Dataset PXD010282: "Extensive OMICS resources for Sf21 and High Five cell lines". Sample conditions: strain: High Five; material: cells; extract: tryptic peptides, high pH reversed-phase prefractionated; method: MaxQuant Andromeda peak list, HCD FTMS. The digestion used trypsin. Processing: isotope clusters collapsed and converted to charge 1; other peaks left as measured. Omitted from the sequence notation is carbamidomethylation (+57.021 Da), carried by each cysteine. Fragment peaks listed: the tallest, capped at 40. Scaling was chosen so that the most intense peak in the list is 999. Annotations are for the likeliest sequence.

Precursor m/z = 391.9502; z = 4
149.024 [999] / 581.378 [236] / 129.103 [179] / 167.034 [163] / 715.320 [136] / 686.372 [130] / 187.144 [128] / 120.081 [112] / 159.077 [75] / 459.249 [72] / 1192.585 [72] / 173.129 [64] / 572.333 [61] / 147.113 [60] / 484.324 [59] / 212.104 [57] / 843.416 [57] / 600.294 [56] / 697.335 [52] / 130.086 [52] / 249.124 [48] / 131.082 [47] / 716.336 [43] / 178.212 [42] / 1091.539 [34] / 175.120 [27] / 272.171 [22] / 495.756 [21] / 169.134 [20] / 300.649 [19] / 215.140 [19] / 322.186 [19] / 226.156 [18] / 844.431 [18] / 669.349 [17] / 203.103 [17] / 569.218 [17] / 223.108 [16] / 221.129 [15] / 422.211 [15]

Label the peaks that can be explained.
120.08,imm(F)
129.10,y1-H2O+
130.09,y1-NH3+
131.08,a2+
147.11,y1+
159.08,b2+
300.65,y5++
422.21,y7++
600.29,y5+
715.32,y6+
843.42,y7+
1091.54,y9+
1192.59,y10+

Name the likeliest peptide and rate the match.
TGTITTFKN[Deamidated]AHNMK, 98%

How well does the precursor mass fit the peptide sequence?
With a calculated m/z of 391.9502, the error comes to +0.1 ppm.